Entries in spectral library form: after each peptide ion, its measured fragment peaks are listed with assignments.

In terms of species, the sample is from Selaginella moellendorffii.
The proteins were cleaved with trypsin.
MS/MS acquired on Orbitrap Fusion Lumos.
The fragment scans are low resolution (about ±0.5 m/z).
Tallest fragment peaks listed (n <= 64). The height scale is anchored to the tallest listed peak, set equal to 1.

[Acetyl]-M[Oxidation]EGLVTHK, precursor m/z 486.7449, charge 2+
* mz 190.21 intensity 0.102 = b1
* mz 284.32 intensity 0.028 = y2
* mz 372.55 intensity 0.027
* mz 376.33 intensity 0.158 = b3
* mz 383.54 intensity 0.090 = y7-18^2+
* mz 385.39 intensity 0.131 = y3
* mz 392.49 intensity 0.099 = y7^2+
* mz 425.21 intensity 0.036
* mz 427.30 intensity 0.026
* mz 430.44 intensity 0.055
* mz 446.06 intensity 0.059
* mz 453.58 intensity 0.031
* mz 455.05 intensity 1.000
* mz 456.69 intensity 0.038
* mz 458.88 intensity 0.031
* mz 460.40 intensity 0.031
* mz 465.20 intensity 0.040
* mz 466.44 intensity 0.111 = y4-18
* mz 467.46 intensity 0.029
* mz 468.65 intensity 0.070
* mz 469.44 intensity 0.087
* mz 471.67 intensity 0.043
* mz 472.54 intensity 0.024
* mz 474.04 intensity 0.055
* mz 475.17 intensity 0.085
* mz 477.22 intensity 0.148
* mz 478.11 intensity 0.521 = p-18^2+
* mz 479.01 intensity 0.033
* mz 480.14 intensity 0.029
* mz 502.56 intensity 0.065
* mz 528.41 intensity 0.057
* mz 529.55 intensity 0.030
* mz 543.49 intensity 0.035
* mz 545.44 intensity 0.048
* mz 559.23 intensity 0.097
* mz 580.58 intensity 0.045
* mz 588.49 intensity 0.038 = b5
* mz 597.54 intensity 0.052 = y5
* mz 598.58 intensity 0.028
* mz 603.94 intensity 0.038
* mz 608.70 intensity 0.028
* mz 614.68 intensity 0.034
* mz 623.68 intensity 0.527
* mz 624.57 intensity 0.101
* mz 634.70 intensity 0.032
* mz 636.83 intensity 0.059
* mz 637.59 intensity 0.040
* mz 644.37 intensity 0.030
* mz 654.58 intensity 0.224 = y6
* mz 655.56 intensity 0.088 = y6 isotope
* mz 669.56 intensity 0.029
* mz 679.62 intensity 0.048
* mz 680.59 intensity 0.033
* mz 722.54 intensity 0.073
* mz 723.54 intensity 0.026
* mz 743.58 intensity 0.036
* mz 744.65 intensity 0.051
* mz 765.65 intensity 0.050 = y7-18
* mz 783.62 intensity 0.469 = y7
* mz 784.61 intensity 0.167 = y7 isotope
* mz 809.56 intensity 0.027
* mz 826.60 intensity 0.051 = b7
* mz 827.64 intensity 0.026 = b7 isotope
* mz 844.61 intensity 0.028
Est. probability: 0.99